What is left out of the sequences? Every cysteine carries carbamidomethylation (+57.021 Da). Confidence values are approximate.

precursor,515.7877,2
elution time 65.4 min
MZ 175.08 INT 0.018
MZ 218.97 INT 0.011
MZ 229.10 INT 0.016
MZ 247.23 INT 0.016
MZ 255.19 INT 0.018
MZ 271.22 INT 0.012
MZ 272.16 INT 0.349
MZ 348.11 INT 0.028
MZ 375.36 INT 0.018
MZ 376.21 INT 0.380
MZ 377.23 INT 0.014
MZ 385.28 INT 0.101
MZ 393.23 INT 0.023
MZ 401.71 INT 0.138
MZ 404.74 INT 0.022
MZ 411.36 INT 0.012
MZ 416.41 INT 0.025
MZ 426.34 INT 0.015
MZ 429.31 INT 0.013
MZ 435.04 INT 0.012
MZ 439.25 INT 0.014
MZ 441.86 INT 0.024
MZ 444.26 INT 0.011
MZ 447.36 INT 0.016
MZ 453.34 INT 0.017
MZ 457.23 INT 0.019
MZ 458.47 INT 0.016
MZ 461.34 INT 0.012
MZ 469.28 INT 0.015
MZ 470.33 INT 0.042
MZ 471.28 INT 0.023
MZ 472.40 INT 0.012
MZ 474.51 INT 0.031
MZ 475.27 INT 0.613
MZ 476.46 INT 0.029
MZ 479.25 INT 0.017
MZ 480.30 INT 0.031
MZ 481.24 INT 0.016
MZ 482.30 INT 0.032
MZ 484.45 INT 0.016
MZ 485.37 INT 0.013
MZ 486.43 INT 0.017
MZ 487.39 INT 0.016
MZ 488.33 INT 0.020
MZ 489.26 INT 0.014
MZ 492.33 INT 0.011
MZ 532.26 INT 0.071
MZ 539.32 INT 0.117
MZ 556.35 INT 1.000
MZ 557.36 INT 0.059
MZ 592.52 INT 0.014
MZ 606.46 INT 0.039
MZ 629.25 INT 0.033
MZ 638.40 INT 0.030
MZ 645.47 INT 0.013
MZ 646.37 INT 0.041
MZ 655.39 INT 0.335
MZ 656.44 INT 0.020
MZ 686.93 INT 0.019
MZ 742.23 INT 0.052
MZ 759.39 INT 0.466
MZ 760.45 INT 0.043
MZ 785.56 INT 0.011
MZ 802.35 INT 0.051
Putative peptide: [+27.9949]-SIFVGNLPR (prob. 85%)
Modified residues: formylation on the N-terminus | Elemental formula: C47H75N13O13 | Calculated monoisotopic mass: 1029.5607 Da | Mass error: +0.1 ppm | Explained intensity: 82% | Precursor neutral mass: 1029.561 Da
Peak assignments: y2 at 272.16, y3 at 385.28, y5 at 556.35, y6 at 655.39, y7++ at 401.71, b3 at 376.21, b4 at 475.27, b5 at 532.26, b6 at 646.37, b7 at 759.39, y4-NH3 at 482.30, y5-NH3 at 539.32, y6-NH3 at 638.40, b6-NH3 at 629.25, a3 at 348.11, b3 isotope at 377.23, b4 isotope at 476.46, y5 isotope at 557.36, y6 isotope at 656.44, b7 isotope at 760.45

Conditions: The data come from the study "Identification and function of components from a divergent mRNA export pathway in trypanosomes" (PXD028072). Sample source (organism): Trypanosoma cruzi Dm28c. Sample details: strain: Dm28c; treatment: pull-down bait TcSub2. Proteins were proteolysed with trypsin. What were the spectra measured on? LTQ Orbitrap XL ETD. MS2 resolution: low (0.5 m/z tolerance).